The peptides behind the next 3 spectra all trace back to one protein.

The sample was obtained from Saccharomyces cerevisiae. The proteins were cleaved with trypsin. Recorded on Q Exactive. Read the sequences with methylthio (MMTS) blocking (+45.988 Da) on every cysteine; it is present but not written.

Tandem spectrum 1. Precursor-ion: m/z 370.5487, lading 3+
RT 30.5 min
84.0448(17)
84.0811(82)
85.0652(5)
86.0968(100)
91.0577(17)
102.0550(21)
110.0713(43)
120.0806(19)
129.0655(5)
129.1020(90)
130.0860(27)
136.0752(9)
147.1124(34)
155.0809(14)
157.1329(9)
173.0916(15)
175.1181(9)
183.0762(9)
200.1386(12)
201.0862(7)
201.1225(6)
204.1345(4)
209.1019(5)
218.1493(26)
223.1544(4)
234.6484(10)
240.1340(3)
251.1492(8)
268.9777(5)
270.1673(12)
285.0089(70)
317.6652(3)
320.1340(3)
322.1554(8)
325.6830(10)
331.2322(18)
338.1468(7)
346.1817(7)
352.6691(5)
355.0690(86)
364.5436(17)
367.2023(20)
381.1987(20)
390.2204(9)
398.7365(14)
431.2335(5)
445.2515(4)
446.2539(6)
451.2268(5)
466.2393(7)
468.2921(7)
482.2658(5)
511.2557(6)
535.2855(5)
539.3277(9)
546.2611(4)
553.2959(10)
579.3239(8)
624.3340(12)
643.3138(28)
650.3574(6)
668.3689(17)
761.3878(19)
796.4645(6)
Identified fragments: imm. E-H2O 84.0448, imm. K-NH3 84.0811, imm. L/I 86.0968, a1 102.0550, imm. H 110.0713, y1-H2O 129.1020, y1-NH3 130.0860, y1 147.1124, a2 173.0916, b2-H2O 183.0762, y2-H2O 200.1386, b2 201.0862, y2-NH3 201.1225, int AH 209.1019, y2 218.1493, int HI-CO 223.1544, y4++ 234.6484, int HI 251.1492, y5++ 270.1673, int EAH-H2O 320.1340, y6-H2O++ 325.6830, y3 331.2322, int EAH 338.1468, precursor-H2O+++ 364.5436, b7-H2O++ 381.1987, y7-NH3++ 390.2204, y7++ 398.7365, int EAHI 451.2268, int KEAH 466.2393, y4 468.2921, b9++ 482.2658, y5 539.3277, b5-H2O 553.2959, b6-H2O 624.3340, y6-H2O 650.3574, y6 668.3689, b7-H2O 761.3878, y7 796.4645
Best hit: EAIKEAHIAK, probability 99%

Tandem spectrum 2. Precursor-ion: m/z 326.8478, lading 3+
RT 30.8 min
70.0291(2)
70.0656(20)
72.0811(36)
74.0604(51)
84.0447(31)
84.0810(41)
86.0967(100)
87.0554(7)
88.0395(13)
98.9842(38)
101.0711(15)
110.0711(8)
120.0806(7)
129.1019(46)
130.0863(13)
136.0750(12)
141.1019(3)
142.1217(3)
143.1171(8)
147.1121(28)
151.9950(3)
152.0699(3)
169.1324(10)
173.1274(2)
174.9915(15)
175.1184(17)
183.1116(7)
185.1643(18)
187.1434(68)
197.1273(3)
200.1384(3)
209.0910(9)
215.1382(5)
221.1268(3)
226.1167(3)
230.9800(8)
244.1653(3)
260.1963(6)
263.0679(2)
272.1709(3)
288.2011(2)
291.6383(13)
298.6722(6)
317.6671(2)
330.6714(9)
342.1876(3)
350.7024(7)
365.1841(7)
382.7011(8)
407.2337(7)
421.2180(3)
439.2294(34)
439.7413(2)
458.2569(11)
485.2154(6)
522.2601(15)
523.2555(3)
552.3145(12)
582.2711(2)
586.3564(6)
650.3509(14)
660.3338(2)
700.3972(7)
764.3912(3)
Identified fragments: y1++ 74.0604, imm. K-NH3 84.0810, imm. L/I 86.0967, imm. N 87.0554, imm. D 88.0395, y1-H2O 129.1019, y1-NH3 130.0863, y1 147.1121, a2 187.1434, b2-H2O 197.1273, b2 215.1382, y2 260.1963, y6-CH4SO++ 350.7024, y6++ 382.7011, y3 407.2337, y4-CH4SO 458.2569, y4 522.2601, y5-CH4SO 586.3564, y5 650.3509, y6-CH4SO 700.3972, y6 764.3912
Best hit: TLNKDM(ox)LK, probability 99%

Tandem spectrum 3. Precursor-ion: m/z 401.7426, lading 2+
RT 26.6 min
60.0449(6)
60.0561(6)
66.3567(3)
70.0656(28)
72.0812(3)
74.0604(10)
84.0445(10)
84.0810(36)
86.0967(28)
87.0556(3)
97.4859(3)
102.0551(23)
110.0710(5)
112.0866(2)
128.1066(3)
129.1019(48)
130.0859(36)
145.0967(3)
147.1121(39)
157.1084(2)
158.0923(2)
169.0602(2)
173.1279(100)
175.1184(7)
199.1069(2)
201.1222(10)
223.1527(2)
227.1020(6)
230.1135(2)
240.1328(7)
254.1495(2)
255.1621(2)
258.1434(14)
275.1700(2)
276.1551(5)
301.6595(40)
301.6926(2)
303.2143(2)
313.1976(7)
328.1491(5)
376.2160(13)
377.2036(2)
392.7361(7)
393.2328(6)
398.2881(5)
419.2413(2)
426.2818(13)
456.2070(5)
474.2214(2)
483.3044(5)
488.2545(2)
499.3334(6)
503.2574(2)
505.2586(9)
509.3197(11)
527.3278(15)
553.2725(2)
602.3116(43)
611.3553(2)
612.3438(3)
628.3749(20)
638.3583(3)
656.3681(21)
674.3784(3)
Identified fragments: imm. V 72.0812, imm. T 74.0604, imm. E-H2O 84.0445, imm. K-NH3 84.0810, imm. L/I 86.0967, imm. E 102.0551, imm. R-NH3 112.0866, y1-H2O 129.1019, y1-NH3 130.0859, y1 147.1121, b5-H2O++ 255.1621, y2-H2O 258.1434, y2 276.1551, b3 313.1976, y3 377.2036, precursor-H2O++ 392.7361, precursor-NH3++ 393.2328, a4 398.2881, b4 426.2818, a5 499.3334, b5-H2O 509.3197, b5 527.3278, a6 628.3749, b6-H2O 638.3583, b6 656.3681
Best hit: RGVLTEK, probability 98%

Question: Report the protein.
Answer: Pleiotropic ABC efflux transporter of multiple drugs (PDR5, P33302).